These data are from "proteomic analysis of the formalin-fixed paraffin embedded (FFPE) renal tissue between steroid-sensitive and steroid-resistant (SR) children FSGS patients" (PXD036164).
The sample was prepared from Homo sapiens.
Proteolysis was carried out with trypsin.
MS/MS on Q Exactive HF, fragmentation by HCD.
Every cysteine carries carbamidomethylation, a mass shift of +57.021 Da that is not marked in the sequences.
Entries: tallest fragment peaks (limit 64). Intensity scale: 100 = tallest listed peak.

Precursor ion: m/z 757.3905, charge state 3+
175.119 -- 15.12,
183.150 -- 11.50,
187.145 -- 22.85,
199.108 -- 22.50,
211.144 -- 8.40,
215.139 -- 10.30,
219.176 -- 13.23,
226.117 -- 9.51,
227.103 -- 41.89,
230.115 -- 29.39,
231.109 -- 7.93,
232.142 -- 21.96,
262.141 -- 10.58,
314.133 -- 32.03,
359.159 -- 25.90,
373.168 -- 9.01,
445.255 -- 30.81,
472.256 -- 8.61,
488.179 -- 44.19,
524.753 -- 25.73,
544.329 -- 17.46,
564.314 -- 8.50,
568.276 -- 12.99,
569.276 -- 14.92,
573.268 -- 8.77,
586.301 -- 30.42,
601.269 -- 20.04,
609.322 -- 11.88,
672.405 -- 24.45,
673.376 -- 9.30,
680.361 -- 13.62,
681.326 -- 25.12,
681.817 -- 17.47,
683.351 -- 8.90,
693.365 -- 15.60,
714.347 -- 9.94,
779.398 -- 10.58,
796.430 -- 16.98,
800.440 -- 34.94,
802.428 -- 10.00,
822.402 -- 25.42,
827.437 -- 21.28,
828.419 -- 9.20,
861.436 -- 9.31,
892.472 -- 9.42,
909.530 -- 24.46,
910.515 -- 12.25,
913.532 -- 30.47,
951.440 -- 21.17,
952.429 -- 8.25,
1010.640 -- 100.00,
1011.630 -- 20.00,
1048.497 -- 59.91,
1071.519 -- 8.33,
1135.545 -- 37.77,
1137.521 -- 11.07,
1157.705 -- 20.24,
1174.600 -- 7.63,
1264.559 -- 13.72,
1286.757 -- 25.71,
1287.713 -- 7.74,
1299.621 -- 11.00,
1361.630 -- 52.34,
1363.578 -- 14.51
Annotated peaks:
m/z 175.119: y1 +R
m/z 564.314: y4 +ELF
m/z 693.365: y5 +E
m/z 822.402: y6 +E
m/z 951.440: y7 +E
m/z 1048.497: y8 +P
m/z 524.753: y8++
m/z 1135.545: y9 +S
m/z 568.276: y9++
m/z 1264.559: y10 +E
m/z 1361.630: y11 +P
m/z 681.326: y11++
m/z 226.117: b3 +GPA
m/z 472.256: b5 +FV
m/z 586.301: b6 +N
m/z 683.351: b7 +P
m/z 796.430: b8 +L
m/z 909.530: b9 +I
m/z 569.276: b6-NH3
m/z 779.398: b8-NH3
m/z 314.133: PES internal
Likeliest peptide: GPAFVNPLIPESPEEEELFR
Confidence: 99%
Other possibilities: none
Modified residues: none | Formula: C104H156N24O33 | Calculated monoisotopic mass: 2269.1267 Da | Mass error: +10.1 ppm | Matched intensity: 37% | Bonds covered: 14 of 19 | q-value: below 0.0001 | Source protein: Acyl-coenzyme A thioesterase 9, mitochondrial (ACOT9, Q9Y305) | Protein's organism: Homo sapiens | Residues whose order the peaks leave open: G1-A3, F4-V5, E17-F19